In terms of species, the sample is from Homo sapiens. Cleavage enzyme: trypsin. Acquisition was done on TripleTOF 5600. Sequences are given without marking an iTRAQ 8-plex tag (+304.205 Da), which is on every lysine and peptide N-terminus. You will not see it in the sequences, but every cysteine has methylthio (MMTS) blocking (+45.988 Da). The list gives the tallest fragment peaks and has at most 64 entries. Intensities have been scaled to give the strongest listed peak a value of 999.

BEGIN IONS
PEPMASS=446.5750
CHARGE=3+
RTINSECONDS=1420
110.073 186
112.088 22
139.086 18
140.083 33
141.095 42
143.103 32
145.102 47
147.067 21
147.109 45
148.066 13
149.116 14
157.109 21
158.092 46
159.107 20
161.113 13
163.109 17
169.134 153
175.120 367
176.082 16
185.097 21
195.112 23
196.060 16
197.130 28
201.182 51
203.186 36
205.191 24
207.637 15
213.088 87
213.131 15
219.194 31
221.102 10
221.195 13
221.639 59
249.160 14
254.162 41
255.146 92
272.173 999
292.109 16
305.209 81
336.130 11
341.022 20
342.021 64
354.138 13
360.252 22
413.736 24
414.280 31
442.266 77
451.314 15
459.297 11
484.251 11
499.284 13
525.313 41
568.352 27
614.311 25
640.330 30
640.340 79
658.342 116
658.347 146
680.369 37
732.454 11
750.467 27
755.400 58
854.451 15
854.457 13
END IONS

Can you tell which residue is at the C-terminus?
R (arginine).

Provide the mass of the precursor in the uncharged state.
Neutral mass = 3 × (m/z − 1.00728) = 1336.703 Da.

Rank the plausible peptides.
HTDPVPDPR
Certainty: secure
Also possible: none found

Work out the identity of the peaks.
immonium H = 110.07, immonium R-NH3 = 112.09, y1-H2O = 157.11, y1-NH3 = 158.09, y1 = 175.12, y3-H2O++ = 185.10, int(DP) = 213.09, b1++ = 221.64, y2-H2O = 254.16, y2-NH3 = 255.15, y2 = 272.17, a1 = 414.28, b1 = 442.27, y4 = 484.25, b2-H2O = 525.31, b3-H2O = 640.34, b3 = 658.35, y6 = 680.37, b4 = 755.40, b5 = 854.46

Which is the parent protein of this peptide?
Sarcoplasmic/endoplasmic reticulum calcium ATPase 2 (ATP2A2, P16615), residues 190 to 198.

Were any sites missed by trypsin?
No, none.

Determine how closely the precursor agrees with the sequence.
That is an error of -0.8 ppm, since the calculated m/z is 446.5753.

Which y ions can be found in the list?
y1, y2, y4 and y6.